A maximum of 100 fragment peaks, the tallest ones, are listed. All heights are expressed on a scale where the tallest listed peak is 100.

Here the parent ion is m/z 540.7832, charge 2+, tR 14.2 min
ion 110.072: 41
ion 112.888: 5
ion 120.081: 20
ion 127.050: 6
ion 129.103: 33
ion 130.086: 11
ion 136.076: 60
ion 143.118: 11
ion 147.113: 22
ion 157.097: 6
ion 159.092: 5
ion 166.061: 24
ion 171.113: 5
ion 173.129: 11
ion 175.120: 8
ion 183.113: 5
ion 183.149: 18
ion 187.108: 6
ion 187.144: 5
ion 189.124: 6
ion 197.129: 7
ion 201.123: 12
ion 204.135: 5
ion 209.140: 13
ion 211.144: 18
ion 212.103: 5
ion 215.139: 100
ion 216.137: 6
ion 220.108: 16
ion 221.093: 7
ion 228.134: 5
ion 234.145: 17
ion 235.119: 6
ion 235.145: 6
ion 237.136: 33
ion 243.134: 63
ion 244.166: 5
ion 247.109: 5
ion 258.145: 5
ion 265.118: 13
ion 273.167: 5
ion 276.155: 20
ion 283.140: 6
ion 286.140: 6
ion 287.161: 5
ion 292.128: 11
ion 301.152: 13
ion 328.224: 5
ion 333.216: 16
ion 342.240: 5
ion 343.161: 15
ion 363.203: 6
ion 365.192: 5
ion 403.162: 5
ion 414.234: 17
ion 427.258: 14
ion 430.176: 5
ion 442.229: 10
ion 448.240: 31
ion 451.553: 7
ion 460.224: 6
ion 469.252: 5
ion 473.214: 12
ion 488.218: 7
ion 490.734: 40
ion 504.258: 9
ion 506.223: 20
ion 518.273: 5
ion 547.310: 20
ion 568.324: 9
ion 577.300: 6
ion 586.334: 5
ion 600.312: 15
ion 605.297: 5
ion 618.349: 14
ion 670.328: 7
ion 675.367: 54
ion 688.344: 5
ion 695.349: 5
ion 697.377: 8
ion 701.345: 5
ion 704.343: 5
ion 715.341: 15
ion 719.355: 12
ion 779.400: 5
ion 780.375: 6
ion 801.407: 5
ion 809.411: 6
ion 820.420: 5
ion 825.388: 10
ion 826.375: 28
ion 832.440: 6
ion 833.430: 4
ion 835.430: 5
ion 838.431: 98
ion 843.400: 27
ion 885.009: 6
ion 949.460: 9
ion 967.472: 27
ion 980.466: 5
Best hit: IEYGAVDVSK, probability 99%
Modified residues: none | Chemical formula: C48H77N11O17 | Intensity explained: 44% | Bond coverage: 9 of 9 | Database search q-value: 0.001 | Protein: cAMP-dependent protein kinase regulatory subunit (BCY1, P07278) | Organism: Saccharomyces cerevisiae | Measured neutral mass: 1079.552 Da
Annotation: 129.103 [y1-H2O]; 130.086 [y1-NH3]; 136.076 [Y immonium]; 147.113 [y1]; 215.139 [a2]; 216.137 [y2-H2O]; 228.134 [GAV internal]; 234.145 [y2]; 243.134 [b2]; 286.140 [AVD internal]; 292.128 [YGA internal]; 333.216 [y3]; 343.161 [GAVD internal]; 448.240 [y4]; 547.310 [y5]; 618.349 [y6]; 675.367 [y7]; 820.420 [y8-H2O]; 838.431 [y8]; 949.460 [y9-H2O]; 967.472 [y9]

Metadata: Species sampled: Saccharomyces cerevisiae. Yeast grown in YPD to OD600 1.0; bead-beater lysis; anti-FLAG or IgG bead pull-down of tagged bait; on-bead reduction, alkylation, trypsin digestion; C18 desalting; nanoLC (PepMap C18, 70 min gradient) on Q Exactive HF, DDA; Proteome Discoverer search with phosphosites. Conditions of this sample: material: affinity-purified protein complexes from cell lysate; medium: YPD rich medium; time: grown to OD600 1.0; extract: anti-FLAG or IgG bead affinity purification, on-bead trypsin digest. Proteins were proteolysed with trypsin. The measurements used Q Exactive HF as the mass spectrometer and HCD for fragmentation.